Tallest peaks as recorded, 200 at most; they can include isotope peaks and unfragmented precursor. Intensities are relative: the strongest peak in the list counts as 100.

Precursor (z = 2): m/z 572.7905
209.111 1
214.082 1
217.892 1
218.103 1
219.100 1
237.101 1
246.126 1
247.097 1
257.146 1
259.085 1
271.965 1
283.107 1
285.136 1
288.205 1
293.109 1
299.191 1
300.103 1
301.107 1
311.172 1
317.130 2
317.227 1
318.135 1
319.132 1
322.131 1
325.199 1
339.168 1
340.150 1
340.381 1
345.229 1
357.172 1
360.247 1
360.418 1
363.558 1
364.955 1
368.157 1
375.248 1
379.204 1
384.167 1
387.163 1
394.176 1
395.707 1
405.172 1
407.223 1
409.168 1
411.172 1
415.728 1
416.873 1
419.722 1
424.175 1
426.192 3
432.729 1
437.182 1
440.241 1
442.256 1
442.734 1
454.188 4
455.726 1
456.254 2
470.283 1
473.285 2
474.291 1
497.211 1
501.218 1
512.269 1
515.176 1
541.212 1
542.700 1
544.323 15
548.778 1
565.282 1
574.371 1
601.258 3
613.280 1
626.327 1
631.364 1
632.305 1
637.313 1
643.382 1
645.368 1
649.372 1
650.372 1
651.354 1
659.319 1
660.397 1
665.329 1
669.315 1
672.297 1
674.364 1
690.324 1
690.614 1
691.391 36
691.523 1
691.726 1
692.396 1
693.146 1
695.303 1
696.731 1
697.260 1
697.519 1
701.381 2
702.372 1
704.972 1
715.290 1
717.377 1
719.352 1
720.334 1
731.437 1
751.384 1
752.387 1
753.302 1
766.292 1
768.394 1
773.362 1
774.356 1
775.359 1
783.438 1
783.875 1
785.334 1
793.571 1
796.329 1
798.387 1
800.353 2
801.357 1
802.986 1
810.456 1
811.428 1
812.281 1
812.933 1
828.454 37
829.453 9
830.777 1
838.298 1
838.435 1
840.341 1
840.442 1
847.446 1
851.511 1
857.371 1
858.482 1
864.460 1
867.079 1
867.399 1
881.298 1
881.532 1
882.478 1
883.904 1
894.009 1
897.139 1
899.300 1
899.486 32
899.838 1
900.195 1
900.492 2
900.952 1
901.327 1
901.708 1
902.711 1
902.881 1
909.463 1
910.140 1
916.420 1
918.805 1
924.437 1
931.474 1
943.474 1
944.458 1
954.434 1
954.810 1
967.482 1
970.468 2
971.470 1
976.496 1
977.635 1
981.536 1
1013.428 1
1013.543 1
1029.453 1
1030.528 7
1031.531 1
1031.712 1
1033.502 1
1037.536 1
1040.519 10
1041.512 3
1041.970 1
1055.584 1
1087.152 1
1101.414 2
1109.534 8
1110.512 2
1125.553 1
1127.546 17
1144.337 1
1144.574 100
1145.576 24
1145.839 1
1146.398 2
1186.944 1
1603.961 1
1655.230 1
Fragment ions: 288.205: y2 +IR | 345.229: y3 +G | 473.285: y4 +Q | 544.323: y5 +A | 691.391: y6 +F | 828.454: y7 +H | 899.486: y8 +A | 1030.528: y9 +M | 317.130: b3 +NMA | 454.188: b4 +H | 601.258: b5 +F | 672.297: b6 +A | 800.353: b7 +Q | 857.371: b8 +G | 970.468: b9 +I | 456.254: y4-NH3 | 674.364: y6-NH3 | 811.428: y7-NH3 | 300.103: b3-NH3 | 840.341: b8-NH3 | 426.192: a4 | 1144.574: precursor | 285.136: internal HF | 301.107: b3-NH3 13C | 318.135: b3 13C | 474.291: y4 13C | 692.396: y6 13C | 801.357: b7 13C | 829.453: y7 13C | 900.492: y8 13C | 971.470: b9 13C | 1031.531: y9 13C | 1145.576: precursor 13C
Possible peptides:
1. NMAHFAQGIR	99%
Calculated monoisotopic mass: 1143.5607 Da
Precursor error: +5.0 ppm
Intensity explained: 75%
Bond coverage: 9 of 9
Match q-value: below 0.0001
Residues the ladder does not order: none

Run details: The sample was sourced from Phytophthora nicotianae. Recorded for this sample: material: zoospore flagella membrane fraction; time: zoospore stage; medium: V8 liquid medium, then 2% water agar for 7 days, zoospores released in water; extract: membrane-enriched (Mem-PER), SDS-PAGE gel band in-gel tryptic digest. The proteins had been digested by trypsin. Measurements were performed with timsTOF Pro as the instrument.